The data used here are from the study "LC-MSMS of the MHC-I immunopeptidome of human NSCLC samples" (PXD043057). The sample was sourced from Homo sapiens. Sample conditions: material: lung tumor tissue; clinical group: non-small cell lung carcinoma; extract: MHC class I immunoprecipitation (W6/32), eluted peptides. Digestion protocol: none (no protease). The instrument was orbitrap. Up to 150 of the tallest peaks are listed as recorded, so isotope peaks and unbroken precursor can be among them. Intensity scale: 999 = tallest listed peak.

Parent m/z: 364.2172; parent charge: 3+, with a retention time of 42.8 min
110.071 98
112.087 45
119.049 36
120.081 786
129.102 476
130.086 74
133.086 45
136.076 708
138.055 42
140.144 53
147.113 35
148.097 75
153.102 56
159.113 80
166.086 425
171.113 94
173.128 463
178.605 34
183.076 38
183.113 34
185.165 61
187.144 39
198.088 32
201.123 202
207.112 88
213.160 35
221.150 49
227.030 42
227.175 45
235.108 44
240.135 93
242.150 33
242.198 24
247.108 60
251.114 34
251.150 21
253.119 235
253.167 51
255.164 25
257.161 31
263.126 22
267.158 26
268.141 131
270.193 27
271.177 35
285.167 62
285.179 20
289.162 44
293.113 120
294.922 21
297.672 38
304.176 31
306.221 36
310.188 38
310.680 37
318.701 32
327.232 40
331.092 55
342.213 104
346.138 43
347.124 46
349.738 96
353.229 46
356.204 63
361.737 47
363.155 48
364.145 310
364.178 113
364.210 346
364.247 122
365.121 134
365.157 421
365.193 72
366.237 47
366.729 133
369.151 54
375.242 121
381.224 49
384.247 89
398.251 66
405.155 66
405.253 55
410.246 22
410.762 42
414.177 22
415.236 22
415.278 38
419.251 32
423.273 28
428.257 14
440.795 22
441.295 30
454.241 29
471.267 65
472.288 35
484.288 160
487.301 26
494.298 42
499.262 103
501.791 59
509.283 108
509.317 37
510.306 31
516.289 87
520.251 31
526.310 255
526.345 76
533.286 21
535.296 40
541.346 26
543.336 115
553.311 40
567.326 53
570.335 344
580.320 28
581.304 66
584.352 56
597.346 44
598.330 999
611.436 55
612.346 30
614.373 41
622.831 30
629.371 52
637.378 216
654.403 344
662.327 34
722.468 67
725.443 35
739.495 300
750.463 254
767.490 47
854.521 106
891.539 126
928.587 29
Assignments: 166.086 [y1], 253.119 [y2], 494.298 [y4], 891.539 [y7], 510.306 [y8²⁺], 356.204 [b3], 178.605 [b3²⁺], 597.346 [b5], 725.443 [b6], 235.108 [y2-H2O], 501.791 [y8-NH3²⁺], 183.076 [b2-NH3], 580.320 [b5-NH3], 410.762 [b7-H2O²⁺], 112.087 [imm(R-NH3)], 120.081 [imm(F)]
Top candidate: AQRIQKLSF
Chance of being right: 99%
Competing matches: none close
Modifications: none
Theoretical neutral mass: 1089.6295 Da
Bonds covered: 7 of 8
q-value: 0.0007
Protein match: DNA polymerase iota (POLI, Q9UNA4)
Protein positions: 303-311
Organism: Homo sapiens
Observed mass: 1089.630 Da